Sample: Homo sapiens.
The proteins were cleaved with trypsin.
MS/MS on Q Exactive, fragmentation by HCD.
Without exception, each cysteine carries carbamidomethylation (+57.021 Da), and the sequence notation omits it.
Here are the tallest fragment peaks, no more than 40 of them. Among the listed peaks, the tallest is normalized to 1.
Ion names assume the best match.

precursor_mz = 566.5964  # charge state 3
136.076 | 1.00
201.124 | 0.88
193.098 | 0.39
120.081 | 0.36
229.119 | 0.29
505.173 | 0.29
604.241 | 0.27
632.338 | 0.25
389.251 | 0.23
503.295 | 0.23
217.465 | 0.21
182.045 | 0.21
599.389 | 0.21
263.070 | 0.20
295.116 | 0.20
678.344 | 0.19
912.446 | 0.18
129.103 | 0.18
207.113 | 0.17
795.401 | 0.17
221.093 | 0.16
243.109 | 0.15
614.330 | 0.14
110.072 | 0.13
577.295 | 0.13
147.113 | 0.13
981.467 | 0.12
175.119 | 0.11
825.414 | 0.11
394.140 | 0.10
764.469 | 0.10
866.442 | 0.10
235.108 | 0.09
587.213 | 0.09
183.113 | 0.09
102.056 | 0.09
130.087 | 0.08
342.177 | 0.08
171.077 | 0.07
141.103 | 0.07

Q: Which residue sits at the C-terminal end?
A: Lysine, K.

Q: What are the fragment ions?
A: y1+ +K 147.113, y2+ +K(+114.04) 389.251, y3+ +N 503.295, y4+ +E 632.338, y5+ +Y 795.401, y6+ +A 866.442, y7+ +D 981.467, b2+ +DM(+15.99) 263.070, b4+ +NQ 505.173, b5+ +V 604.241, y1-H2O+ 129.103, y1-NH3+ 130.087, y4-H2O+ 614.330, b5-NH3+ 587.213, int LD-CO 201.124, int AY-CO 207.113, int LD 229.119, int AY 235.108, int NQ 243.109, int NQV 342.177, imm. E 102.056, imm. Y 136.076

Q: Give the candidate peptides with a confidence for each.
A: DM(+15.99)NQVLDAYENK(+114.04)K
P(correct): 0.99